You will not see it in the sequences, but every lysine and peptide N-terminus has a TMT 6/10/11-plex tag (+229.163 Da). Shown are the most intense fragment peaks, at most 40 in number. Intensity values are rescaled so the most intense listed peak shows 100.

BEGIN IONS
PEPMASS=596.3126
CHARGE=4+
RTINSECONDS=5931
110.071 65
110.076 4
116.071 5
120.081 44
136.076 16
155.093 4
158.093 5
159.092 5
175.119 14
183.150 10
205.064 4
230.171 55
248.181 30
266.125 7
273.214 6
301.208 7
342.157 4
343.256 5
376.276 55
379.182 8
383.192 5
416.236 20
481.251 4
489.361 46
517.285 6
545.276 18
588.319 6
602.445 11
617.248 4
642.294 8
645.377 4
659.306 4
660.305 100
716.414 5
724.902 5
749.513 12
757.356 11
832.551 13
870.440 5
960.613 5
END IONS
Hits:
1. ADEDPIM[Oxidation]GFHQM[Oxidation]FLLK | 99%
Calculated monoisotopic mass: 2381.2165 Da; Backbone bonds with an ion: 10 of 15; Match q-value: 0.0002; Species: Homo sapiens; Precursor neutral mass: 2381.221 Da
Identified fragments: imm. H = 110.071, imm. F = 120.081, int(M[Oxidation]G) = 205.064, tag ion = 230.171, int(HQ) = 266.125, a1 = 273.214, b1 = 301.208, int(GFH) = 342.157, y1 = 376.276, b2 = 416.236, y2 = 489.361, a3 = 517.285, b3 = 545.276, y3 = 602.445, b4-18 = 642.294, b4 = 660.305, y4 = 749.513, b5 = 757.356, y5-64 = 832.551, b6 = 870.440, y6-64 = 960.613

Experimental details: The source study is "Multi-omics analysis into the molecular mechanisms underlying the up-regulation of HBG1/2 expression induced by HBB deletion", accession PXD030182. The specimen is from Homo sapiens. Experimental condition: strain: HUDEP2; material: cells; mixed conditions: wild type and HBB knockout. Digestion was done with trypsin. Instrument = LTQ Orbitrap; fragmentation = HCD.